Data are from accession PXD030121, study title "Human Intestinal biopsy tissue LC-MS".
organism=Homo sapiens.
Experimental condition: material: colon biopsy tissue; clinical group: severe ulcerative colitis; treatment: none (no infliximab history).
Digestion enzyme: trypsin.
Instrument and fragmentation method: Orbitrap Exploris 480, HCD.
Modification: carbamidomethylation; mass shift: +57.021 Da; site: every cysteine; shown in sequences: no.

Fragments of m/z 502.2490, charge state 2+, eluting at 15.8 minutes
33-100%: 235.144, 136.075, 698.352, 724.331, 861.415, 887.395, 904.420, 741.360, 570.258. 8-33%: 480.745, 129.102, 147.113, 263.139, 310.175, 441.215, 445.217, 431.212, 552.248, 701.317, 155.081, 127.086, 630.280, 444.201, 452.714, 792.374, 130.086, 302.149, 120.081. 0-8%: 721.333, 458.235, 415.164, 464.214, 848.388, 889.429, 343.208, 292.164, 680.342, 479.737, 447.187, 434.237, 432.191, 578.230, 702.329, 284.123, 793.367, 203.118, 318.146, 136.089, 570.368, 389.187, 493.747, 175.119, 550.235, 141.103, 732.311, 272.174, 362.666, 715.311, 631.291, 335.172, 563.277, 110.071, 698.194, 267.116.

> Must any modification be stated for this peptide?
Modified: yes (carbamylation on K3).

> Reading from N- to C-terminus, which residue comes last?
Residue: lysine (K).

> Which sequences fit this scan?
VYK(+43.01)EMYK
Match confidence: 0.90

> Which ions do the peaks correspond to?
y1-18 = 129.102; y1-17 = 130.086; imm. Y = 136.075; y1 = 147.113; a2 = 235.144; b2 = 263.139; y2-18 = 292.164; y2 = 310.175; int. YK(+43.01) = 335.172; y5-17^2 = 362.666; int. K(+43.01)EM = 432.191; b3 = 434.237; y3 = 441.215; y6-17^2 = 444.201; y6^2 = 452.714; int. YK(+43.01)E = 464.214; y4-18 = 552.248; b4 = 563.277; y4 = 570.258; y5-17 = 724.331; y5 = 741.360; y6-17 = 887.395; y6 = 904.420

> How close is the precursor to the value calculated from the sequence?
The theoretical m/z is 502.2495, which gives an error of -1.0 ppm.